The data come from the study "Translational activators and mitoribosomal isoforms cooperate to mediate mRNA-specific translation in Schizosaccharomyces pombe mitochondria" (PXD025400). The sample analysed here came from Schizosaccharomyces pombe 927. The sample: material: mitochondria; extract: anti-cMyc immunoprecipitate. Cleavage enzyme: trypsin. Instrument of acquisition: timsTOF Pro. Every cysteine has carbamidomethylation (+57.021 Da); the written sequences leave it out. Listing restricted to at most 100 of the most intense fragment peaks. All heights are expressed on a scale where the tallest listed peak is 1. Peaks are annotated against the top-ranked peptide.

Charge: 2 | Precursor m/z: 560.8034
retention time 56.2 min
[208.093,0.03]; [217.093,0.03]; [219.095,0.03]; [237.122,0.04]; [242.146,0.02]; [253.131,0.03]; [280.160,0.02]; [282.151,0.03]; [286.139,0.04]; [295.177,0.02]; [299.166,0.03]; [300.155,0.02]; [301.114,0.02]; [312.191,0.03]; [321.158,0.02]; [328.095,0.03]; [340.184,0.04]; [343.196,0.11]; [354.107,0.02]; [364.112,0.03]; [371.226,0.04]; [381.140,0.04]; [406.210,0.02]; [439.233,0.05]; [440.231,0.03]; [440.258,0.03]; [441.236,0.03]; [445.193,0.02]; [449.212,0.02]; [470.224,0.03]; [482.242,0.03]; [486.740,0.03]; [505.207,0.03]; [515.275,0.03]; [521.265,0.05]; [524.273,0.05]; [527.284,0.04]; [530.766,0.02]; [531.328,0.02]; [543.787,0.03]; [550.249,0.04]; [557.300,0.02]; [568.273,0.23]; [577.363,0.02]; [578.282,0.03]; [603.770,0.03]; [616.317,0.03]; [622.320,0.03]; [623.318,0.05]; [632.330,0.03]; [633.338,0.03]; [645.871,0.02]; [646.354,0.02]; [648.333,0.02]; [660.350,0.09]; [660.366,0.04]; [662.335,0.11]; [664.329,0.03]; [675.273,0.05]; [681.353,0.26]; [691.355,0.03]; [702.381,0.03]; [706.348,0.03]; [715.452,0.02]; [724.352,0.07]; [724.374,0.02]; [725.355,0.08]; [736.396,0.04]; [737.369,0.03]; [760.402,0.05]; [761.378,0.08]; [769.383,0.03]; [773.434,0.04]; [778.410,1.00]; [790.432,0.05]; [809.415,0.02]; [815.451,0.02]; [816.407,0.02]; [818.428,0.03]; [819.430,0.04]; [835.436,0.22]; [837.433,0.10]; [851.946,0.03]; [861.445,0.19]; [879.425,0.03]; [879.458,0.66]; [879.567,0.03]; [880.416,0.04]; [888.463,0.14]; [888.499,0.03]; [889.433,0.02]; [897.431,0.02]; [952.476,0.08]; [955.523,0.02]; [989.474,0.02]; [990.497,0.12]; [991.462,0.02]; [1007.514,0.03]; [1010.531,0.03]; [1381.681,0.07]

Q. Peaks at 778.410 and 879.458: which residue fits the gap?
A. The distance between the peaks is 101.048, which fits the residue mass of threonine (T), 101.048.

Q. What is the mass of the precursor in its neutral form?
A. By the relation M = (m/z − 1.00728) × 2, M is 1119.592 Da.

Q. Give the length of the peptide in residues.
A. 9 residues in total.

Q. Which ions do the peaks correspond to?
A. b2 (242.146) | int. TPL (312.191) | y2-NH3 (321.158) | int. PLE (340.184) | b3 (343.196) | y3 (439.233) | y7²⁺ (440.231) | b4 (440.258) | int. TPLE (441.236) | y4 (568.273) | y5-NH3 (664.329) | y5 (681.353) | y6-H2O (760.402) | y6-NH3 (761.378) | y6 (778.410) | y7-H2O (861.445) | y7 (879.458) | y8-NH3 (990.497) | y8 (1007.514)

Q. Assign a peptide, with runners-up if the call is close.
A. LQTPLETYR (near certain)

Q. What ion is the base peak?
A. You are looking at y6 at m/z 778.410, which corresponds to the last 6 residues (PLETYR), charge 1+.

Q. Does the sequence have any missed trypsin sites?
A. The peptide contains none.

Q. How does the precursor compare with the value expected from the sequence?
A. Calculated m/z 560.8035 implies an error of -0.2 ppm.